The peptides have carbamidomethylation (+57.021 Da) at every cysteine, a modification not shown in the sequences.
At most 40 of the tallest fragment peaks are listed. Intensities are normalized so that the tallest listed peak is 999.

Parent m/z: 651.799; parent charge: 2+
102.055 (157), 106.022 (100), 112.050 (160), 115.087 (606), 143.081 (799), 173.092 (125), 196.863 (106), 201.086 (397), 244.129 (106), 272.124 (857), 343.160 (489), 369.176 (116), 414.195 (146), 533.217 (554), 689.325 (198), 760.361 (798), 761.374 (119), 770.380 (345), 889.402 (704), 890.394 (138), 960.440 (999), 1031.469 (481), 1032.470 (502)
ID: AAEAAEARPGTSGD [0.99]
Calculated mass: 1301.5848 Da; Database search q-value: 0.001; Protein's organism: Amycolatopsis mediterranei; Precursor neutral mass: 1301.583 Da; Termini: one end was not made by the enzyme
Fragment ions:
102.055 157 E immonium
106.022 100 ?
112.050 160 ?
115.087 606 a2
143.081 799 b2
173.092 125 AE-28 internal
196.863 106 ?
201.086 397 AE internal
244.129 106 a3
272.124 857 b3
343.160 489 b4
369.176 116 ?
414.195 146 b5
533.217 554 y6
689.325 198 y7
760.361 798 y8
761.374 119 ?
770.380 345 b8
889.402 704 y9
890.394 138 ?
960.440 999 y10
1031.469 481 y11
1032.470 502 y11 13C

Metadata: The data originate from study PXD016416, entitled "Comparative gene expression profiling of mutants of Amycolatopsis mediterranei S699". The sample material stems from Amycolatopsis mediterranei S699. Sample details: material: cells. Digestion enzyme: trypsin. Recorded on Q Exactive.